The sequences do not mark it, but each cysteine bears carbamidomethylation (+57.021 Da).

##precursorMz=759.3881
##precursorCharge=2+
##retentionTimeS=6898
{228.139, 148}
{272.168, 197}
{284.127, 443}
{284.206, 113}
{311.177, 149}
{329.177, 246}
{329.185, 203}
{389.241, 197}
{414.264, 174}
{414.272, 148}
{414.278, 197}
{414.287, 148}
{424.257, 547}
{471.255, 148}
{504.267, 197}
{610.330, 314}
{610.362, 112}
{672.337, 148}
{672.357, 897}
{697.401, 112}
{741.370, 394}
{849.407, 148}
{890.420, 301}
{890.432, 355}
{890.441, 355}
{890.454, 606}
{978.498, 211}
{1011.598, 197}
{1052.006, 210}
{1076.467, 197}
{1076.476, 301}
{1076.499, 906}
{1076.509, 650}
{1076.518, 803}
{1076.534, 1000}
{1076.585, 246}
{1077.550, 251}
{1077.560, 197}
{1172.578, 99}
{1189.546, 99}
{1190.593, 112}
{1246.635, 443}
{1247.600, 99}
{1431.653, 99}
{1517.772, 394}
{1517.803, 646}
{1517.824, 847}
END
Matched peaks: 389.241 = y3, 504.267 = y4, 672.357 = y6, 890.432 = y8, 1076.509 = y9, 1246.635 = y11, 329.185 = b4, 1172.578 = y10-NH3, 311.177 = b4-H2O, 424.257 = b5-H2O, 610.330 = b6-H2O, 741.370 = b7-H2O, 1517.772 = p, 284.127 = internal-PAD
Shortlist:
1. GTLGIWMSPADLEK: 0.99
Modifications: none
Elemental formula: C68H108N16O21S
Calculated mass: 1516.7596 Da
Mass error: +1.4 ppm
Matched intensity: 35%
Bond coverage: 7 of 13
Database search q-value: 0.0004
Organism: Fasciola hepatica
Measured neutral mass: 1516.762 Da

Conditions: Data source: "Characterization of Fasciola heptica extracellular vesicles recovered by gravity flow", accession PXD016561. The sample derives from Fasciola hepatica. Sample conditions: material: extracellular vesicles from excretory-secretory products; time: adult stage, 5 h culture; extract: gravity flow dialysis isolation. Digested with trypsin.